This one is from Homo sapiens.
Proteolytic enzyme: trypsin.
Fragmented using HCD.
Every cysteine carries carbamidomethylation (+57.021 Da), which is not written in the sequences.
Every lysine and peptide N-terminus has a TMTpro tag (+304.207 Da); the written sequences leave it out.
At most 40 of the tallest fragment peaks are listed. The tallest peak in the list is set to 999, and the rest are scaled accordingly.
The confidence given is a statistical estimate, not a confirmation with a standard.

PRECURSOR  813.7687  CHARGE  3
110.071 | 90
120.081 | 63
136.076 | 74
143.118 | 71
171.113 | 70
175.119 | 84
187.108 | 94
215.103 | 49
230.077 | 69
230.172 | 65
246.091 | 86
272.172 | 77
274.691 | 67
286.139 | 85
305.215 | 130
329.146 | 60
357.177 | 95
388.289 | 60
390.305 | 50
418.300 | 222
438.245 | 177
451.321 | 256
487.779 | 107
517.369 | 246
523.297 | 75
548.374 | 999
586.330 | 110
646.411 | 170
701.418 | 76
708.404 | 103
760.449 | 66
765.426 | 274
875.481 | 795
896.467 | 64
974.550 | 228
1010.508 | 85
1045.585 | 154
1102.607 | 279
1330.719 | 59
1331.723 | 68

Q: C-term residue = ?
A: K, lysine.

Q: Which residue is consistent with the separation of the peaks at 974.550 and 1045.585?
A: Peak-to-peak difference 71.035; matches alanine (A), residue mass 71.037.

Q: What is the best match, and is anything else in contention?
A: LVENDVAGIDVNMGCPK - 0.99

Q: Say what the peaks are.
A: int VA-CO 143.12, int VA 171.11, int DV-CO 187.11, int DV 215.10, int ND 230.08, int NM 246.09, y2++ 274.69, int DVA 286.14, tag ion 305.22, int NDV 329.15, int AGID 357.18, a1+ 390.31, b1+ 418.30, y1+ 451.32, b2+ 517.37, y2+ 548.37, b3+ 646.41, y3+ 708.40, b4+ 760.45, y4+ 765.43, b5+ 875.48, y5+ 896.47, b6+ 974.55, y6+ 1010.51, b7+ 1045.59, b8+ 1102.61, b10+ 1330.72, b10+ isotope 1331.72

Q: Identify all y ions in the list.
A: y1, y2, y3, y4, y5 and y6.

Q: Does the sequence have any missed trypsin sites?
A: None present.